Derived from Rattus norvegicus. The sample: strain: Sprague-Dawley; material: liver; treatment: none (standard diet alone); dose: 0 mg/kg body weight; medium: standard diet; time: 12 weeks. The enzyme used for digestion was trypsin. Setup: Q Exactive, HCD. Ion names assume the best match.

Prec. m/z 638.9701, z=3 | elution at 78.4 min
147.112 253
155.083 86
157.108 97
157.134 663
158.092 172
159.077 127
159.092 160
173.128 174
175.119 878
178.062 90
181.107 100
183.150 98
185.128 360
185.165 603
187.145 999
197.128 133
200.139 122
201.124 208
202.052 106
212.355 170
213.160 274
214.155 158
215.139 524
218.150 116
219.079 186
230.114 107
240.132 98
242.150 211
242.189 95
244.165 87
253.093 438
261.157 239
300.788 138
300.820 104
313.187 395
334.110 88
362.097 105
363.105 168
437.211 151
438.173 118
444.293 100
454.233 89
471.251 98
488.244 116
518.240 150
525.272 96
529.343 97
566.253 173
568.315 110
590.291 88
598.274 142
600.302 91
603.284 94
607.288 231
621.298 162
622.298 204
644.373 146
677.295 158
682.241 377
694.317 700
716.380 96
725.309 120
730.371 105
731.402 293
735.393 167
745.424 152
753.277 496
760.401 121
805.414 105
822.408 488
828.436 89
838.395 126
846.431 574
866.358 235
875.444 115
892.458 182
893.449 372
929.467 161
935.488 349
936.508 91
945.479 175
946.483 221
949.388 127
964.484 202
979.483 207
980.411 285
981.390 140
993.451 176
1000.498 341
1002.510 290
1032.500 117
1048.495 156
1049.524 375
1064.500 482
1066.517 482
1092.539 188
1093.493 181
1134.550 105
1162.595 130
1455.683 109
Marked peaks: 175.119: y1, 437.211: y3, 566.253: y4, 694.317: y5, 822.408: y6, 935.488: y7, 1049.524: y8, 525.272: y8²⁺, 253.093: b2, 438.173: b4, 682.241: b6, 753.277: b7, 866.358: b8, 980.411: b9, 1093.493: b10, 157.108: y1-H2O, 158.092: y1-NH3, 677.295: y5-NH3, 1032.500: y8-NH3, 730.371: y12-H2O²⁺
Candidate peptides:
1) HDNAEDALNLKQEFDR: 99%
Modified residues: none
Molecular formula: C80H123N25O30
Calculated monoisotopic mass: 1913.8868 Da
Precursor error: +0.9 ppm
Intensity explained: 28%
Bond coverage: 11 of 15
Protein: Leucine-rich PPR motif-containing protein, mitochondrial (Lrpprc, Q5SGE0)
Protein positions: 723-738
Observed mass: 1913.888 Da
Residues whose order the peaks leave open: H1-D2, N3-A4, E5-D6, F14-D15